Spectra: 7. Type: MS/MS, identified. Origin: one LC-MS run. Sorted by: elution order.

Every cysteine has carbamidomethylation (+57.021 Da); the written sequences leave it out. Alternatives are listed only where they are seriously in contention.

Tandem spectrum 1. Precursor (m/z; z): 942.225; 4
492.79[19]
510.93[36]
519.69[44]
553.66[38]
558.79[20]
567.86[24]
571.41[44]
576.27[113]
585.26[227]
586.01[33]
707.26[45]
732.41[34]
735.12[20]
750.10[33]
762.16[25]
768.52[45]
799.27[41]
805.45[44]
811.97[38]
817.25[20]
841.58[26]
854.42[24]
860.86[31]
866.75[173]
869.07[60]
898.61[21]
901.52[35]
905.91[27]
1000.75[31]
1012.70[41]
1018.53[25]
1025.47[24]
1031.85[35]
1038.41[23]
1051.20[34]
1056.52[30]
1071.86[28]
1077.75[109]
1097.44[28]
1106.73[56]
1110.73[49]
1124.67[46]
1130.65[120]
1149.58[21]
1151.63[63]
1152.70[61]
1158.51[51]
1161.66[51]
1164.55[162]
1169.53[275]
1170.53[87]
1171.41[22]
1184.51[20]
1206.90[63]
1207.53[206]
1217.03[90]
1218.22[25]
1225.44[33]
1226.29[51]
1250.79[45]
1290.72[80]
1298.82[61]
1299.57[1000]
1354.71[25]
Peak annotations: 732.41 -> y7, 1000.75 -> y20++, 1051.20 -> y21++ +T, 1207.53 -> y25++, 1250.79 -> y26++ +S, 1299.57 -> y27++ +P, 866.75 -> y27+++, 854.42 -> b10, 1056.52 -> b12 +TT, 1169.53 -> b13 +I, 585.26 -> b13++, 1354.71 -> b30++, 1151.63 -> b13-H2O, 576.27 -> b13-H2O++, 1077.75 -> b35+++ or y22-H2O++, 1170.53 -> b13 13C
Matches:
#1 SKHAAGSGSATTIPSPGSATTKPTPGSATTKPTPVSATEE (probable, 90%)

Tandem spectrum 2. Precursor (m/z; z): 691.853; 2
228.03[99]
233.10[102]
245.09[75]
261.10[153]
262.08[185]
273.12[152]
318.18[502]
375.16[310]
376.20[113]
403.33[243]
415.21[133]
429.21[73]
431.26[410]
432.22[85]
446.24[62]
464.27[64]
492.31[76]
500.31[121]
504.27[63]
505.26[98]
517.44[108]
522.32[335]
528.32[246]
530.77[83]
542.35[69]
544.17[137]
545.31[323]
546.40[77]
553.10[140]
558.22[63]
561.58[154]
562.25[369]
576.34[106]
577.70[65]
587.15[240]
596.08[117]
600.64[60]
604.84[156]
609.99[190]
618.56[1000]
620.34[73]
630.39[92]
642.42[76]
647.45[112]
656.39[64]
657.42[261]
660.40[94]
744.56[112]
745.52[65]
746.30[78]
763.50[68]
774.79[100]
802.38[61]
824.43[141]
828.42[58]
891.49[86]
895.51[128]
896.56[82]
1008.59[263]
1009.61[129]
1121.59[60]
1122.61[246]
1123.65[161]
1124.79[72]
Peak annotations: 261.10 -> y2 +LE, 375.16 -> y3 +N, 763.50 -> y7, 891.49 -> y8 +K, 446.24 -> y8++, 492.31 -> b5, 620.34 -> b6 +K, 824.43 -> b8 +GM(+15.99), 895.51 -> b9 +A, 1008.59 -> b10 +L, 1122.61 -> b11 +N, 542.35 -> y5-NH3, 746.30 -> y7-NH3, 522.32 -> y10-H2O++, 660.40 -> b7-NH3, 464.27 -> a5, 618.56 -> y12++ or b12++, 376.20 -> y3 13C, 896.56 -> b9 13C, 1009.61 -> b10 13C, 1123.65 -> b11 13C
Matches:
#1 FSSGIKGM(+15.99)ALNLE (confident, 99%)

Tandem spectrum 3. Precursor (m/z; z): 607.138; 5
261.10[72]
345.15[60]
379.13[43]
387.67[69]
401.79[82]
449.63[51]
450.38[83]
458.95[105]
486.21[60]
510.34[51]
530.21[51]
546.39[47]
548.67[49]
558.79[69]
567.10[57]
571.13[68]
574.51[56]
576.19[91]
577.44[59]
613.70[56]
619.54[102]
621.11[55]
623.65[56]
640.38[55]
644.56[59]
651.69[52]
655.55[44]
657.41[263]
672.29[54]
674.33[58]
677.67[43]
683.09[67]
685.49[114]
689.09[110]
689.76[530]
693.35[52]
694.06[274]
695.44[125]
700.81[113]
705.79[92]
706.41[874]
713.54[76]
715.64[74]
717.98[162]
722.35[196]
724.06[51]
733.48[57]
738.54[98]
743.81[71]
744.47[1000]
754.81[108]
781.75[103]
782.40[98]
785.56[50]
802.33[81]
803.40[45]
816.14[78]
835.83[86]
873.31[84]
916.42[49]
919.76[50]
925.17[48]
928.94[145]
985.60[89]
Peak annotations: 261.10 -> y2 +LE, 486.21 -> y4 +PQ, 706.41 -> y19+++, 744.47 -> y20+++ +N, 781.75 -> y21+++ +L, 576.19 -> b4, 802.33 -> b6 +LL, 401.79 -> b6++, 916.42 -> b7 +N, 458.95 -> b7++, 722.35 -> b13++, 672.29 -> b5-NH3, 803.40 -> b6 13C
Matches:
#1 QRYQLLNPSASALRQHALLKWAPQLE (probable, 90%)

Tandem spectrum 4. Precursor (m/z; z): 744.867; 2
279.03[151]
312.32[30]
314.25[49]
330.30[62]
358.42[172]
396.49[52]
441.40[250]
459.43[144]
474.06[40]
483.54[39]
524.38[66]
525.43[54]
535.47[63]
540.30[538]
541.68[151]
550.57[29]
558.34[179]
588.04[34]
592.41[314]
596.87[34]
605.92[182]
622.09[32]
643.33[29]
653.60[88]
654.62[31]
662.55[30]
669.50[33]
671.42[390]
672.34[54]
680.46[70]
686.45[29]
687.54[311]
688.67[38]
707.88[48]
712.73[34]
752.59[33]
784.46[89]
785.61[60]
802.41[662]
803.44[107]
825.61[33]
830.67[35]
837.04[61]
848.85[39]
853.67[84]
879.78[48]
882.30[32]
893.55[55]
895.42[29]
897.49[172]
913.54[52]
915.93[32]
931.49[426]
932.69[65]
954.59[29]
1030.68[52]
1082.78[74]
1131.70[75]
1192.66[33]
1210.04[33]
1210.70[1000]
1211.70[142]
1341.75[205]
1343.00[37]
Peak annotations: 279.03 -> y2 +ME, 535.47 -> y4 +KQ, 592.41 -> y5 +G, 802.41 -> y7 +PI, 931.49 -> y8 +E, 1030.68 -> y9 +V, 1131.70 -> y10 +T, 680.46 -> y12++ +DI, 358.42 -> b3 +(+42.01)-SDI, 459.43 -> b4 +T, 558.34 -> b5 +V, 687.54 -> b6 +E, 784.46 -> b7 +P, 897.49 -> b8 +I, 954.59 -> b9 +G, 1082.78 -> b10 +K, 1210.70 -> b11 +Q, 605.92 -> b11++, 1341.75 -> b12 +M, 913.54 -> y8-H2O, 441.40 -> b4-H2O, 540.30 -> b5-H2O, 669.50 -> b6-H2O, 1192.66 -> b11-H2O, 330.30 -> a3, 671.42 -> b12++ or y12-H2O++, 688.67 -> b6 13C, 803.44 -> y7 13C, 1211.70 -> b11 13C
Matches:
#1 (+42.01)-SDITVEPIGKQME (confident, 99%)

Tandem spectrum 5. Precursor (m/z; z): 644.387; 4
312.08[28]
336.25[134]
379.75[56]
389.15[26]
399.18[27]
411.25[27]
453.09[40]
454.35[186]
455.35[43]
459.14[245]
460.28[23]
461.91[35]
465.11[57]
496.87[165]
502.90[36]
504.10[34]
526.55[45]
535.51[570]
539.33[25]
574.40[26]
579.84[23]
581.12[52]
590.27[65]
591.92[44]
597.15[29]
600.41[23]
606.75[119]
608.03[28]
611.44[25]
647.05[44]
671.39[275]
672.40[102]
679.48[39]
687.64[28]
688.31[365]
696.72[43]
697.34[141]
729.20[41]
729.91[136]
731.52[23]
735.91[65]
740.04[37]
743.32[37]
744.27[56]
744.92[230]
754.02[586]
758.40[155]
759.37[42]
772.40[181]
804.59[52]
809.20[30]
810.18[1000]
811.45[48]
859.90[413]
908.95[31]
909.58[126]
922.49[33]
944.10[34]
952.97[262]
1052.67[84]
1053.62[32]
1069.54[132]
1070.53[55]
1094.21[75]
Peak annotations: 389.15 -> y3 +KIE, 574.40 -> y5 +NA, 671.39 -> y6 +P, 336.25 -> y6++, 758.40 -> y7 +S, 1069.54 -> y10 +PDV, 454.35 -> b4, 679.48 -> b6 +PK, 697.34 -> b13++, 859.90 -> b16++ +LPD, 606.75 -> b17+++ +V, 952.97 -> b18++ +S, 772.40 -> b22+++, 810.18 -> b23+++ +I, 535.51 -> y10++ or b15+++, 688.31 -> b13-H2O++ or b13-NH3++, 744.92 -> b14-H2O++ or b14-NH3++, 455.35 -> b4 13C, 672.40 -> y6 13C, 759.37 -> y7 13C, 1070.53 -> y10 13C
Matches:
#1 RIAIPKTLIATITLPDVSPNAKIE (confident, 99%)

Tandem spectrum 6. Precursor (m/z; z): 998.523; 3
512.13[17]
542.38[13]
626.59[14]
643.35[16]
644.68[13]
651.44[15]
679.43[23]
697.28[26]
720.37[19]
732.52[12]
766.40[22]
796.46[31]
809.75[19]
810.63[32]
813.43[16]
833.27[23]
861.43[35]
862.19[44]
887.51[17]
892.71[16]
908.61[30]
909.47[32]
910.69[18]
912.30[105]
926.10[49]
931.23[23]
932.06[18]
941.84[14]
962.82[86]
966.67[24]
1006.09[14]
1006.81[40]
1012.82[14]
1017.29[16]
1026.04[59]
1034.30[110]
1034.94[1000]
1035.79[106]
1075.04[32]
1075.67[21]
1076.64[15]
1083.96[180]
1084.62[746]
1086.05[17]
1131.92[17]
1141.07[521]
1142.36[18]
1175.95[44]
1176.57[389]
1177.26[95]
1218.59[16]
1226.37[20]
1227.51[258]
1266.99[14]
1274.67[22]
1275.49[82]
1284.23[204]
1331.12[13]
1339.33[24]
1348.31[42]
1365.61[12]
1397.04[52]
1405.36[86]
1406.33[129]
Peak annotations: 861.43 -> y15++, 912.30 -> y16++ +T, 962.82 -> y17++ +T, 1034.94 -> y19++ +GS, 1083.96 -> y20++ +V, 1141.07 -> y21++ +I, 1176.57 -> y22++ +A, 1405.36 -> y26++, 1075.04 -> y20-H2O++, 1274.67 -> y24-H2O++, 1275.49 -> y24-NH3++, 697.28 -> b7-NH3, 908.61 -> b9-H2O, 909.47 -> b9-NH3
Matches:
#1 AIDQNTAIVGSTTGSNYVVRILSTLDRE (probable, 90%)

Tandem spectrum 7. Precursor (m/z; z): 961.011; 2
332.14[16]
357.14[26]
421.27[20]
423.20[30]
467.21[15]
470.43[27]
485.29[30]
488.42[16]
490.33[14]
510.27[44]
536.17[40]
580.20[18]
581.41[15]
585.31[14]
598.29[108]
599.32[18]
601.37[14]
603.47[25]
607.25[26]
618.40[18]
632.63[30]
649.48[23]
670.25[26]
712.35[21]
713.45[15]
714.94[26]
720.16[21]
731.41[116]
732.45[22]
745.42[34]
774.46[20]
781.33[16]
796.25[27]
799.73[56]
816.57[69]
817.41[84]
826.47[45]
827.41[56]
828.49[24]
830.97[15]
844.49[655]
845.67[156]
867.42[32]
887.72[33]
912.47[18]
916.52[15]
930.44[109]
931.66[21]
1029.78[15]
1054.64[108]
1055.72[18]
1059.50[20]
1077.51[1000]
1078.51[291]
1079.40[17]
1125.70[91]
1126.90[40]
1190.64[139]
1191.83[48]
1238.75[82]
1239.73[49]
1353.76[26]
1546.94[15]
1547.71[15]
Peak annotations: 796.25 -> y6, 867.42 -> y7 +A, 1077.51 -> y9 +PL, 1190.64 -> y10 +I, 731.41 -> b6, 844.49 -> b7 +I, 1054.64 -> b9 +PL, 1125.70 -> b10 +A, 1238.75 -> b11 +I, 1353.76 -> b12 +D, 1059.50 -> y9-H2O, 357.14 -> b3-H2O, 826.47 -> b7-H2O, 827.41 -> b7-NH3, 816.57 -> a7, 732.45 -> b6 13C, 828.49 -> b7-NH3 13C, 845.67 -> b7 13C, 1055.72 -> b9 13C, 1078.51 -> y9 13C, 1126.90 -> b10 13C, 1191.83 -> y10 13C, 1239.73 -> b11 13C
Matches:
#1 VFKDQIIPLAIDCFLE (confident, 99%)

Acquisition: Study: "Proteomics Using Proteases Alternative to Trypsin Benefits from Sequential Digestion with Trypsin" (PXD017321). organism=Schizosaccharomyces pombe OY26. Conditions of this sample: strain: oy26; material: whole cell lysate; extract: in-gel digest with GluC. The protease here was Glu-C. Acquisition details: instrument LTQ Orbitrap Elite, fragmentation CID. MS2 resolution: low (0.5 m/z tolerance).